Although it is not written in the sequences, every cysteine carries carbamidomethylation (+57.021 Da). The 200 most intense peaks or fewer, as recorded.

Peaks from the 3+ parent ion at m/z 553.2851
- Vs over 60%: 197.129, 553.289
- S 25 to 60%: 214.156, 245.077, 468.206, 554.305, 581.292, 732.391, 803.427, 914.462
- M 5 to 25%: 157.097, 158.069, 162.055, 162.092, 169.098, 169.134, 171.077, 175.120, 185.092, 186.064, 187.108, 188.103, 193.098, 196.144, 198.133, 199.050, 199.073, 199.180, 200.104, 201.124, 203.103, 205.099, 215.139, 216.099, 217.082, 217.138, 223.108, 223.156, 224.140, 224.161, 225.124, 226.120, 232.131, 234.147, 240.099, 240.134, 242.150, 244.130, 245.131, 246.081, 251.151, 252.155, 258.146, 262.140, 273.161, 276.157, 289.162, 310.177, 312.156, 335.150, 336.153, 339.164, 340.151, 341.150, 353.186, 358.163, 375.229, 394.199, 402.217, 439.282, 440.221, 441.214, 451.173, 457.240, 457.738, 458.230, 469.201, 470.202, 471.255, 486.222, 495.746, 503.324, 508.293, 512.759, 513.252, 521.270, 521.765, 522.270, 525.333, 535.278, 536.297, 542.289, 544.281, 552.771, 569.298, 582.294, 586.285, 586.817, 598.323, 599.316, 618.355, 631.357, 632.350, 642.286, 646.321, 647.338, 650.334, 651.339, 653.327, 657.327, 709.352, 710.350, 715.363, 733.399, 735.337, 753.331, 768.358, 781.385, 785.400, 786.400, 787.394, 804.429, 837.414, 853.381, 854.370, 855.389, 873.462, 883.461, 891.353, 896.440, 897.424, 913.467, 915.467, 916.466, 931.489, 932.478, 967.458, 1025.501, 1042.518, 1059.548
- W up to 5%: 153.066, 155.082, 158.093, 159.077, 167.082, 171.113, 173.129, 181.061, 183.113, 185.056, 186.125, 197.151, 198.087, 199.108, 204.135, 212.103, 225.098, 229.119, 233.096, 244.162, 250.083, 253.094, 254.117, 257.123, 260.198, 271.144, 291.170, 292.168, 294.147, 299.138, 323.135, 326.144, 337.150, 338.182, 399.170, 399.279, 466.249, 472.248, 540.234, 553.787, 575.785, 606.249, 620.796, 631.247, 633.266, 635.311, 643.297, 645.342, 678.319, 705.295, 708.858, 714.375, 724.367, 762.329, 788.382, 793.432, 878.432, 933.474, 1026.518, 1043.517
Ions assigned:
262.140 → y2+ +DK
375.229 → y3+ +L
503.324 → y4+ +K
618.355 → y5+ +D
732.391 → y6+ +N
803.427 → y7+ +A
402.217 → y7++
931.489 → y8+ +Q
466.249 → y8++
1059.548 → y9+ +Q
586.817 → y10++ +L
708.858 → y12++ +DE
242.150 → b2+ +QI
486.222 → b4+ +DE
599.316 → b5+ +L
244.130 → y2-H2O+
714.375 → y6-H2O+
715.363 → y6-NH3+
786.400 → y7-NH3+
913.467 → y8-H2O+
914.462 → y8-NH3+
457.240 → y8-H2O++
457.738 → y8-NH3++
1042.518 → y9-NH3+
521.270 → y9-H2O++
521.765 → y9-NH3++
224.140 → b2-H2O+
225.124 → b2-NH3+
339.164 → b3-H2O+
340.151 → b3-NH3+
468.206 → b4-H2O+
469.201 → b4-NH3+
581.292 → b5-H2O+
709.352 → b6-H2O+
837.414 → b7-H2O+
214.156 → a2+
458.230 → a4+
553.289 → precursor+++
358.163 → internal-IDE
471.255 → internal-NDKL
470.202 → b4-NH3+ iso1
522.270 → y9-NH3++ iso1
582.294 → b5-H2O+ iso1
710.350 → b6-H2O+ iso1
733.399 → y6+ iso1
804.429 → y7+ iso1
915.467 → y8-NH3+ iso1
916.466 → y8-NH3+ iso2
1043.517 → y9-NH3+ iso1
Sequence: QIDELQQANDKLDK, 0.99
Mods: none
Molecular formula: C69H116N20O27
Monoisotopic mass: 1656.8319 Da
Precursor mass error: +1.0 ppm
Intensity explained: 37%
Bonds covered: 10 of 13
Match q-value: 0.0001
Residues whose order the peaks leave open: Q1-I2, D3-E4, D13-K14

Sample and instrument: This sample is of Bombyx mori origin. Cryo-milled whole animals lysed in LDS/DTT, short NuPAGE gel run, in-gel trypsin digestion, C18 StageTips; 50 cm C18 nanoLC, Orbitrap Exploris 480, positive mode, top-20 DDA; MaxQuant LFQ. Sample details: material: whole animal; time: egg, freshly laid (white); stage: egg. Digestion was done with trypsin. Fragmentation was carried out by HCD, with Orbitrap Exploris 480 as the instrument.